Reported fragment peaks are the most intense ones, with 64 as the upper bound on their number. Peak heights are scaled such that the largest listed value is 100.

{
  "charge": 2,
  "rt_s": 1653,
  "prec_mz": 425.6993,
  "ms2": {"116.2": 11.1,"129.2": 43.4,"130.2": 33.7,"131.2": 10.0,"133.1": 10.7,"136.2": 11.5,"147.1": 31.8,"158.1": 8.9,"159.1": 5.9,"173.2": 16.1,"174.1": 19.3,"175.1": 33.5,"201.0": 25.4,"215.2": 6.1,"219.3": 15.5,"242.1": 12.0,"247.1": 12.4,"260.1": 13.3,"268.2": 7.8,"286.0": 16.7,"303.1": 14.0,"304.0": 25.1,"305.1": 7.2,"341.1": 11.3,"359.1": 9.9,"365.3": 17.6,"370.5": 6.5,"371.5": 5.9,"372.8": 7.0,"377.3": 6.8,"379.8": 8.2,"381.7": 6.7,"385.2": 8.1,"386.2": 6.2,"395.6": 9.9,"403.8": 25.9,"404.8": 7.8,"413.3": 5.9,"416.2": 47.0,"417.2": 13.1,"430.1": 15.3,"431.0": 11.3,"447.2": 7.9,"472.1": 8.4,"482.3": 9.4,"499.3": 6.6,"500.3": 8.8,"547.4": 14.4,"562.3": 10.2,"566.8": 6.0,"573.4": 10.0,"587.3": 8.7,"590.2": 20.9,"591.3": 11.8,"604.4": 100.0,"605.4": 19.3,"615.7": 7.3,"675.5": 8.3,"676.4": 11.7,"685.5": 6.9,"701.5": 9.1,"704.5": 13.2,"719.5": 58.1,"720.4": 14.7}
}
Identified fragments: 175.1 y1; 303.1 y2; 416.2 y3; 547.4 y4; 604.4 y5; 719.5 y6; 247.1 b2; 304.0 b3; 676.4 b6; 158.1 y1-NH3; 587.3 y5-NH3; 605.4 y5 iso1; 720.4 y6 iso1
What it could be:
  MDGMLQR, probability 99%
Mods: none; Chemical formula: C33H59N11O11S2; Calculated monoisotopic mass: 849.3837 Da; Error: +0.4 ppm; Share of listed intensity explained: 37%

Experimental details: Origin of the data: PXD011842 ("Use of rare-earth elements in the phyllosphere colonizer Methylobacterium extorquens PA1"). Sample: Methylorubrum extorquens PA1. Experimental condition: strain: PA1; material: bacterial cells. Digest: trypsin. The peptide ions were fragmented by HCD; the mass spectrometer was Orbitrap Fusion. Low-resolution MS/MS; allow 0.5 m/z on fragment masses.